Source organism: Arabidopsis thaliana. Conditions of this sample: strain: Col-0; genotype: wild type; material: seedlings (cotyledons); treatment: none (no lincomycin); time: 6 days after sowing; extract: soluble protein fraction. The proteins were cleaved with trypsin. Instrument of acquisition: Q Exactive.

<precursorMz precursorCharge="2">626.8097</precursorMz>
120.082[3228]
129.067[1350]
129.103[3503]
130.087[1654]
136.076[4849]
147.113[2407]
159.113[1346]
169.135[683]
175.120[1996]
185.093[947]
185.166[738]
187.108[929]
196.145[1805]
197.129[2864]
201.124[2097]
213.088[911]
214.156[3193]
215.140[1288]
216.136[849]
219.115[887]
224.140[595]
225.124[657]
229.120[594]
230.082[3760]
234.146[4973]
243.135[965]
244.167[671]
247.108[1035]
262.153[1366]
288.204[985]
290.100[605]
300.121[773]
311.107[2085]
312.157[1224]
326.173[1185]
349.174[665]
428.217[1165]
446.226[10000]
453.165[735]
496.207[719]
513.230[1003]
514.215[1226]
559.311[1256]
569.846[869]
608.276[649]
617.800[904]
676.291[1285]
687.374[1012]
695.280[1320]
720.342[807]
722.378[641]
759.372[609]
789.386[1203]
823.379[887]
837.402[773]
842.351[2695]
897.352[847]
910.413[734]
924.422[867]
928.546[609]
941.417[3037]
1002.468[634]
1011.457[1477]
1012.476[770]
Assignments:
ion	m/z
y1	147.113
y2	234.146
y3	349.174
y4	446.226
y5	559.311
y6	722.378
y7	837.402
y8	924.422
y9	1011.457
y1-H2O	129.103
y1-NH3	130.087
y2-H2O	216.136
y4-H2O	428.217
b2-H2O	224.140
b2-NH3	225.124
b3-NH3	312.157
b5-H2O	513.230
b5-NH3	514.215
b6-H2O	676.291
b7-H2O	789.386
a2	214.156
precursor-H2O++	617.800
internal PD-CO	185.093
internal IS	201.124
internal PD	213.088
internal SSD	290.100
internal PDS	300.121
internal IPD	326.173
internal SSDY	453.165
immonium Y	136.076
Peptide: QISSDYIPDSK
ID confidence: very strong
Modifications: none; Monoisotopic mass: 1251.5983 Da; Error: +5.2 ppm; Matched intensity: 54%; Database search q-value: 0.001; Cleavage: one end was not made by the enzyme; Order not shown by the fragments: Q1-I2